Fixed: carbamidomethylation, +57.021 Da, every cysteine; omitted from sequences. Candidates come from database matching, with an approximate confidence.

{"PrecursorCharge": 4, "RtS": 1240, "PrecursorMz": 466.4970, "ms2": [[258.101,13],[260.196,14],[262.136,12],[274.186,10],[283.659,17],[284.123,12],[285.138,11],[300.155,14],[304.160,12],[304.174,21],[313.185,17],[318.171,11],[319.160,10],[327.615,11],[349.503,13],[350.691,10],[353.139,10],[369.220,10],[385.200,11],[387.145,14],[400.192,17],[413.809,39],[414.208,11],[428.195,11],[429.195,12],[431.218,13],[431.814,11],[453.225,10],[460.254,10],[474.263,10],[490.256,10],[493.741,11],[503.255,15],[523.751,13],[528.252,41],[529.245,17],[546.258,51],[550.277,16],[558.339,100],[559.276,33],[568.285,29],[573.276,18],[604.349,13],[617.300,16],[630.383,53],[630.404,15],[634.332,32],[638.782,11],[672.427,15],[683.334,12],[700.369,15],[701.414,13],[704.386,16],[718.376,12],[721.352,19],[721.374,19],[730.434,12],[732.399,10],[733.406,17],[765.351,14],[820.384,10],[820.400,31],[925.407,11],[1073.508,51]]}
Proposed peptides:
* SPKPSHSPEGSAAAADILK (prob. 90%)
Precursor error: +2.9 ppm
Explained intensity: 28%
Bonds covered: 7 of 18
Protein match: Ribonuclease D (rnd, Q57DZ9)
Position in protein: 293-311
Species: Brucella abortus
Residues the ladder does not order: S1-K3, P4-H6, P8-S11, A14-I17, L18-K19
Fragment annotation: y_2 (260.196), y_6 (630.383), y_7 (701.414), b_3 (313.185), b_6 (634.332), b_7 (721.352), b_11++ (546.258), b_13++ (617.300), y_15-H2O++ (718.376), b_10-H2O++ (493.741), b_11-H2O (1073.508), b_12-NH3++ (573.276), int. PEG (284.123), int. ADI (300.155)

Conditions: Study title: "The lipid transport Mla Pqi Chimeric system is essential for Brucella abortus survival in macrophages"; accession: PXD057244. Species sampled: Brucella abortus. Sample details: material: cell lysate; extract: Strep-tag affinity pull-down of MpcA (MagStrep XT beads). Digestion protease: trypsin. MS instrument: timsTOF Pro.